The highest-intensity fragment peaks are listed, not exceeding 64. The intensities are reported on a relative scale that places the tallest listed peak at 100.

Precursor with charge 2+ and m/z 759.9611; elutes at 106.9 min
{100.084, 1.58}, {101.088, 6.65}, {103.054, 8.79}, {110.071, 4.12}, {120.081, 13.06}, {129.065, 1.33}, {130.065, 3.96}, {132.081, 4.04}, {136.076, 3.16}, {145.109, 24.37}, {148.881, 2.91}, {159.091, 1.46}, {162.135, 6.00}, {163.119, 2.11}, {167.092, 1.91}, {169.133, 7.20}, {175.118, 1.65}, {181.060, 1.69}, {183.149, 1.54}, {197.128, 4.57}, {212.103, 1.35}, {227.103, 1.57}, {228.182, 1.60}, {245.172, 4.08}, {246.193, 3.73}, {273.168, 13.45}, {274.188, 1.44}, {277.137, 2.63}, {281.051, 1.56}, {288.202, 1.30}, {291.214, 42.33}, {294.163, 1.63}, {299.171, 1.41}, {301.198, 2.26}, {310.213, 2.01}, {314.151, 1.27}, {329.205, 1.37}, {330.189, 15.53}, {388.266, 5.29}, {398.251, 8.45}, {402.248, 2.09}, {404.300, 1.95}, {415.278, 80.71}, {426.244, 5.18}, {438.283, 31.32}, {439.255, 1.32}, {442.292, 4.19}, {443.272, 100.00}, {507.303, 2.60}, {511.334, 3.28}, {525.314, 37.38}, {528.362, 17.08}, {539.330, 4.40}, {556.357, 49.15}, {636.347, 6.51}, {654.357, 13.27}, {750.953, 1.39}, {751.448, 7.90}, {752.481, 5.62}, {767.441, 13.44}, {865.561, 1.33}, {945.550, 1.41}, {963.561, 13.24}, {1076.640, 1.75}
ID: (+144.10)-QGLLPVLESFK(+144.10)
Assignment confidence: confident
Modifications: an iTRAQ 4-plex tag on the N-terminus and an iTRAQ 4-plex tag on K11 | Elemental formula: C66[13C]6H119N15[15N]2O18 | Monoisotopic mass: 1517.9061 Da | Intensity explained: 84% | Cleavages seen: 9 of 10 | Protein: Apolipoprotein A-I (APOA1, P02647) | Residues: 240-250 | Species: Homo sapiens | Observed mass: 1517.908 Da | Order taken from the database: P5-V6
Ions assigned: 120.08 -> Imm-F, 145.11 -> whole tag, 169.13 -> int. PV-CO, 197.13 -> int. PV, 245.17 -> a1, 273.17 -> b1, 274.19 -> y1-NH3, 291.21 -> y1, 310.21 -> int. LPV, 330.19 -> b2, 415.28 -> a3, 426.24 -> b3-NH3, 438.28 -> y2, 439.26 -> int. PVLE, 443.27 -> b3, 507.30 -> y3-H2O, 525.31 -> y3, 528.36 -> a4, 539.33 -> b4-NH3, 556.36 -> b4, 636.35 -> y4-H2O, 654.36 -> y4, 750.95 -> prec-H2O 2+, 751.45 -> prec-NH3 2+, 752.48 -> b6, 767.44 -> y5, 865.56 -> b7, 945.55 -> y7-H2O, 963.56 -> y7, 1076.64 -> y8

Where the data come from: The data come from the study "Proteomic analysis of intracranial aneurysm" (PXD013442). Organism: Homo sapiens. Experimental condition: material: brain vessel tissue; groups in itraq mix: control and three intracranial aneurysm subgroups (pooled). Cleaved with trypsin. The measurements used LTQ Orbitrap as the mass spectrometer and HCD for fragmentation.